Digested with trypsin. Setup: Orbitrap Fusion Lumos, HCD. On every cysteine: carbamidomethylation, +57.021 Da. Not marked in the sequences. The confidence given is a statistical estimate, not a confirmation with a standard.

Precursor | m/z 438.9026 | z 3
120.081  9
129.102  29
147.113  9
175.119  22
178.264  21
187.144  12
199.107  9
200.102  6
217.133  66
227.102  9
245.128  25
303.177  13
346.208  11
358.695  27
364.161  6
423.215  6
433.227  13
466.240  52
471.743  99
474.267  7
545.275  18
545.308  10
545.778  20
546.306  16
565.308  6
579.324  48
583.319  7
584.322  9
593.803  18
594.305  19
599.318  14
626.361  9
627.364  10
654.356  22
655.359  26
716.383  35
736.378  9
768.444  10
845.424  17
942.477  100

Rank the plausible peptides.
  KPFPEHLYQR 99%

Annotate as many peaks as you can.
- 120.081: imm. F
- 175.119: y1
- 199.107: internal PE-CO
- 217.133: internal PF-CO
- 227.102: internal PE
- 245.128: internal PF
- 303.177: y2
- 358.695: y5 2+
- 364.161: internal PEH
- 423.215: y6 2+
- 433.227: precursor-NH3 3+
- 466.240: y3
- 471.743: y7 2+
- 545.275: y8 2+
- 545.778: y8 2+ 13C
- 579.324: y4
- 593.803: y9 2+
- 594.305: y9 2+ 13C
- 599.318: b5
- 716.383: y5
- 736.378: b6
- 845.424: y6
- 942.477: y7
Looks chimeric with: LRPESALAQAQK (3+, m/z 437.92): y1 147.113, y3 346.208, y4 474.267, b5 583.319, b6 654.356